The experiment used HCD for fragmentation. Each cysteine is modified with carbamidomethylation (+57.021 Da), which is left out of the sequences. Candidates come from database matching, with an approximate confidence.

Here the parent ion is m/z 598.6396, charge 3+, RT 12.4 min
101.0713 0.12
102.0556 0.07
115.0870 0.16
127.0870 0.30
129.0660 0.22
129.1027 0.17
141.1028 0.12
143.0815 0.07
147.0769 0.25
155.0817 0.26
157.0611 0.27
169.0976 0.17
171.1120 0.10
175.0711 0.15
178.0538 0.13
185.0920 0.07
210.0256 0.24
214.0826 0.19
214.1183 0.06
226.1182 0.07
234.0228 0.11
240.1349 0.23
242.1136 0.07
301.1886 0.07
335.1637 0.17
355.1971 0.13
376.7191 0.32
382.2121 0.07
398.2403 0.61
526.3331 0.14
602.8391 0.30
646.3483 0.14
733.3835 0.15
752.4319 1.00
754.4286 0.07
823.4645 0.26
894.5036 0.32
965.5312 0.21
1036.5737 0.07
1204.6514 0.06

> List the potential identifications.
1. SSGPSSSPAAAAAPEKPGPK [near certain]

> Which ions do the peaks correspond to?
immonium E = 102.0556, AA-CO internal = 115.0870, GP-CO internal = 127.0870, y1-H2O = 129.1027, PA-CO internal = 141.1028, AA internal = 143.0815, a2 = 147.0769, GP internal = 155.0817, b2-H2O = 157.0611, PA internal = 169.0976, b2 = 175.0711, PS internal = 185.0920, b3-H2O = 214.0826, AAA internal = 214.1183, PAA internal = 240.1349, SGP internal = 242.1136, y3 = 301.1886, PEK internal = 355.1971, y7++ = 376.7191, y4 = 398.2403, y5 = 526.3331, y13++ = 602.8391, y14++ = 646.3483, y16++ = 733.3835, y7 = 752.4319, y8 = 823.4645, y9 = 894.5036, y10 = 965.5312, y11 = 1036.5737, y13 = 1204.6514

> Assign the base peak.
Identity of m/z 752.4319: y7 - the last 7 residues (PEKPGPK), charge 1+.

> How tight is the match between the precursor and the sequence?
Error in ppm: +0.8 (calculated m/z 598.6391).

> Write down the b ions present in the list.
b2.

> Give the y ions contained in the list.
y3, y4, y5, y7, y8, y9, y10, y11, y13, y14 and y16.